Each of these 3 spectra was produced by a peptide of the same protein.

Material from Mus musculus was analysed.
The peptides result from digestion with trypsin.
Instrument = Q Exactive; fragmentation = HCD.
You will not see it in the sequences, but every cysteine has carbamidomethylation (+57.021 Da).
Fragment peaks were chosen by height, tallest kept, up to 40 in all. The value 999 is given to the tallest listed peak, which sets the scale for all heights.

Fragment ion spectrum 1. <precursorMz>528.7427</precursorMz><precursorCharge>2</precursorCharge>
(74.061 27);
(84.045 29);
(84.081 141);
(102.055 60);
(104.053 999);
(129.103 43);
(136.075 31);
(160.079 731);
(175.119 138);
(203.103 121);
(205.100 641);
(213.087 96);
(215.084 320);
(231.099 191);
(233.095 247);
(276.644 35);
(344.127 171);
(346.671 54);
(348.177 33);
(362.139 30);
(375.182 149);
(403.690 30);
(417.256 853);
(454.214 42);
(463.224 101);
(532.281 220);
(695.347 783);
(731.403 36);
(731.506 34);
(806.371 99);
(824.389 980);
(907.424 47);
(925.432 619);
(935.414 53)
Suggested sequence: MTEYDK[+114.0429]R
Match confidence: high, 99%
Fragment ions: 74.061 imm T; 84.045 imm E-H2O; 102.055 imm E; 104.053 imm M; 136.075 imm Y; 175.119 y1; 203.103 int TE-CO; 205.100 a2; 213.087 int TE-H2O; 215.084 b2-H2O; 231.099 int TE; 233.095 b2; 344.127 b3-H2O; 348.177 y4++; 362.139 b3; 403.690 y5-H2O++; 417.256 y2; 454.214 y6-H2O++; 463.224 y6++; 532.281 y3; 695.347 y4; 806.371 y5-H2O; 824.389 y5; 907.424 y6-H2O; 925.432 y6

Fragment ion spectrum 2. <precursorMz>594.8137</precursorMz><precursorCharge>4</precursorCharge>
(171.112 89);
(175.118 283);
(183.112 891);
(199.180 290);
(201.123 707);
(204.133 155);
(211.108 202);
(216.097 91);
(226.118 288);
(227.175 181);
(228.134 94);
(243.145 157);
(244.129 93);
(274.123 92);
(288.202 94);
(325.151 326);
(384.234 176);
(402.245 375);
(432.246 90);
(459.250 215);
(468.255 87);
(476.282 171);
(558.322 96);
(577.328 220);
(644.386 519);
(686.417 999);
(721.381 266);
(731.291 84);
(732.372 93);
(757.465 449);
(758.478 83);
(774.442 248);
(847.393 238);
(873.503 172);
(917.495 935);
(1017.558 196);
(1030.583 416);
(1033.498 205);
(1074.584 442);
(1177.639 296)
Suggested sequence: EVNLRPQM[+15.9949]SQFLCLK[+114.0429]NIR
Match confidence: high, 99%
Fragment ions: 175.118 y1; 201.123 a2; 211.108 b2-H2O; 216.097 int SQ; 226.118 int PQ; 228.134 int NL; 274.123 int LC; 288.202 y2; 325.151 b3-H2O; 384.234 y3-H2O; 402.245 y3; 459.250 y6++; 644.386 y4; 757.465 y5; 917.495 y6; 1030.583 y7; 1177.639 y8

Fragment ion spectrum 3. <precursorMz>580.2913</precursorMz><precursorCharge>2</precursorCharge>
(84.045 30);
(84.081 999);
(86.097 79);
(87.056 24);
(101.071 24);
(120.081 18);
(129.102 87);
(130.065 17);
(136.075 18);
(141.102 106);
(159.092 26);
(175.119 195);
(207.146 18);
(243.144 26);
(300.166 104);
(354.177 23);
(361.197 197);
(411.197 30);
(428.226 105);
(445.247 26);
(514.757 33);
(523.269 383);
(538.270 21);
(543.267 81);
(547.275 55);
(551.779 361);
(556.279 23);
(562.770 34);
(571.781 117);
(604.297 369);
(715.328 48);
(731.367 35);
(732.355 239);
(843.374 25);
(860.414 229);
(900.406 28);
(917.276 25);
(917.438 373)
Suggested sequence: K[+114.0429]GQQGWWR
Match confidence: high, 99%
Fragment ions: 84.045 imm Q-NH3; 101.071 imm Q; 159.092 imm W; 175.119 y1; 300.166 b2; 361.197 y2; 411.197 b3-NH3; 428.226 b3; 538.270 b4-H2O; 547.275 y3; 556.279 b4; 571.781 precursor-NH3++; 604.297 y4; 715.328 y5-NH3; 732.355 y5; 860.414 y6; 900.406 y7-NH3; 917.438 y7

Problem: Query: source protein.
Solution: Proto-oncogene vav (Vav1, P27870).

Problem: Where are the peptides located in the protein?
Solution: EVNLRPQMSQFLCLKNIR (59-76), MTEYDKR (189-195), KGQQGWWR (815-822).

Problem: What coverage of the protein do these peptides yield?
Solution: 33 of 845 amino acid residues (4%).